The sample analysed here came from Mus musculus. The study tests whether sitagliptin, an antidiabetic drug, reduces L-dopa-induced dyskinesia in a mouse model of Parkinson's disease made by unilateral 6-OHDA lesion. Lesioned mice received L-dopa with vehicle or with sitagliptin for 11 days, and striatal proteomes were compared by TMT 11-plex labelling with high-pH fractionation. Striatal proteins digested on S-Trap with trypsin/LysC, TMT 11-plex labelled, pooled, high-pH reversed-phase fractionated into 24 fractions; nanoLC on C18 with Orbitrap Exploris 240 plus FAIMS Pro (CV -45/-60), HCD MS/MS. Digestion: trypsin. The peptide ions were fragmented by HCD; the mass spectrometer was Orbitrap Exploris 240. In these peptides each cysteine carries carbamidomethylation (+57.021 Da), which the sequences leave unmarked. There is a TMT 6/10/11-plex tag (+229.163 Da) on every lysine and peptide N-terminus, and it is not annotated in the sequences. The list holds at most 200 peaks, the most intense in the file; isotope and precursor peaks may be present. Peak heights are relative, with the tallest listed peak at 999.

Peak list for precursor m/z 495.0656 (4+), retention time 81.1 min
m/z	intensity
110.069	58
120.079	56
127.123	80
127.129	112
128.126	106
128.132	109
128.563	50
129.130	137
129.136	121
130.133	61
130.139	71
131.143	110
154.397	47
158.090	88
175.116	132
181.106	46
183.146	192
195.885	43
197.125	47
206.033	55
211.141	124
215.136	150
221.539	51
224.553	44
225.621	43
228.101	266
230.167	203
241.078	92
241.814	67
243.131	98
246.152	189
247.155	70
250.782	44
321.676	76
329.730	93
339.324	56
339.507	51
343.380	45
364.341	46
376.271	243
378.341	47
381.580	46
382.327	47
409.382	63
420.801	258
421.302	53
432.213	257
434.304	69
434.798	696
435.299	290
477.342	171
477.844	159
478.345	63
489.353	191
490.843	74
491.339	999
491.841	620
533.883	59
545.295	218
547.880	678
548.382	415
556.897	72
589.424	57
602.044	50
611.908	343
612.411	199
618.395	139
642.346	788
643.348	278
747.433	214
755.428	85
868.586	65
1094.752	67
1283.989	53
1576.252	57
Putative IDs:
  AKPLILQLPIGEAR - 0.99
Elemental formula: C86[13C]8H163N21[15N]2O22; Precursor mass error: -11.1 ppm; Bonds covered: 10 of 13; Precursor neutral mass: 1976.233 Da
Peak identities:
  175.116 y1
  246.152 y2
  432.213 y4
  545.295 y5
  642.346 y6
  321.676 y6(2+)
  755.428 y7
  329.730 b2(2+)
  868.586 b4
  434.798 b4(2+)
  491.339 b5(2+)
  1094.752 b6
  547.880 b6(2+)
  611.908 b7(2+)
  158.090 y1-17
  183.146 int. PL-28
  211.141 int. PL
  230.167 intact tag
  127.123 reporter ion
  127.129 reporter ion
  128.126 reporter ion
  128.132 reporter ion
  129.130 reporter ion
  129.136 reporter ion
  130.133 reporter ion
  130.139 reporter ion
  131.143 reporter ion
  247.155 y2 M+1
  435.299 b4(2+) M+1
  491.841 b5(2+) M+1
  548.382 b6(2+) M+1
  612.411 b7(2+) M+1
  643.348 y6 M+1